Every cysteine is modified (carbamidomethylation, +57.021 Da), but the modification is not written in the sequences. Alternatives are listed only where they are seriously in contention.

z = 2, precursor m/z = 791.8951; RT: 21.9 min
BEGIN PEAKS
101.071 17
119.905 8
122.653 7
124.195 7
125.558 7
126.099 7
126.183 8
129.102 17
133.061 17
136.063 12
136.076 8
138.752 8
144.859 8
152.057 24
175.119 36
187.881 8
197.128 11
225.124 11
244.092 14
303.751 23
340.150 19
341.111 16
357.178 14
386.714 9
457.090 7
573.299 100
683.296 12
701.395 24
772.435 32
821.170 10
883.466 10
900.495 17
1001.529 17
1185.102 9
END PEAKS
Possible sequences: {"(-17.03)-QLDQNTQAKPTAER": "99%"}
Precursor mass error: +0.6 ppm | Matched intensity: 62% | Bonds covered: 8 of 13 | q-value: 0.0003 | Taxon: Drosophila melanogaster | Precursor neutral mass: 1581.776 Da | Stretches of unproven order: Q1-L2, Q4-N5, P10-E13
Fragment matches: immonium Q at 101.071; y1 at 175.119; a2 at 197.128; b2 at 225.124; int. DQ at 244.092; b3 at 340.150; int. LDQ at 357.178; y7^2 at 386.714; y5 at 573.299; b6 at 683.296; y6 at 701.395; y7 at 772.435; y8-NH3 at 883.466; y8 at 900.495; y9 at 1001.529

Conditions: The origin of the sample is Drosophila melanogaster. Sample details: extract: affinity pull-down. Digest: trypsin. These are HCD spectra acquired on Q Exactive.